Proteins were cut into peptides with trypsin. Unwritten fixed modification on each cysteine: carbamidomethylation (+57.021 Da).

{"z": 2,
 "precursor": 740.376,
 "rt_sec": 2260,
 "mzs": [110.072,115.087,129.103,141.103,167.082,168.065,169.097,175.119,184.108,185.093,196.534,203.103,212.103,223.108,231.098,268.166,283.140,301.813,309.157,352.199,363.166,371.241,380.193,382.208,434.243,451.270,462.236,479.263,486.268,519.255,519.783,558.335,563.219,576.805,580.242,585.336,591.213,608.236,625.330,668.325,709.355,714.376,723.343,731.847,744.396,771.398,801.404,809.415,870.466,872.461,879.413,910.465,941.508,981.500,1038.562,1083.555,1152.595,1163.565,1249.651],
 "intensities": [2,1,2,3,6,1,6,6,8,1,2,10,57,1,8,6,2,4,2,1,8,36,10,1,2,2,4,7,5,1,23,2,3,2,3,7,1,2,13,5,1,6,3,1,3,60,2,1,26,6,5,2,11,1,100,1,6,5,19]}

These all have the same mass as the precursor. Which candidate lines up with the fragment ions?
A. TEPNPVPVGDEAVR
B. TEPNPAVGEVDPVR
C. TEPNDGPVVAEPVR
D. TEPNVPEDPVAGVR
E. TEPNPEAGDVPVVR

B.

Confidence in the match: 99%
Fragment matches:
* 141.103 = internal PA-CO
* 169.097 = internal PA
* 175.119 = y(1)
* 184.108 = internal PN-CO
* 203.103 = a(2)
* 212.103 = internal PN
* 231.098 = b(2)
* 268.166 = internal PAV
* 283.140 = internal NPA
* 309.157 = internal PNP
* 371.241 = y(3)
* 380.193 = internal PNPA
* 382.208 = internal NPAV
* 479.263 = internal PNPAV
* 486.268 = y(4)
* 519.783 = y(10)++
* 576.805 = y(11)++
* 585.336 = y(5)
* 625.330 = y(12)++
* 709.355 = b(7)
* 714.376 = y(6)
* 771.398 = y(7)
* 870.466 = y(8)
* 941.508 = y(9)
* 1038.562 = y(10)
* 1152.595 = y(11)
* 1249.651 = y(12)
Further peaks fit a co-eluting peptide: IGHSAGEALGTAATATTNAAYAAK (3+, m/z 740.04): b(8) 723.343, y(8) 809.415, y(9) 910.465, y(10) 981.500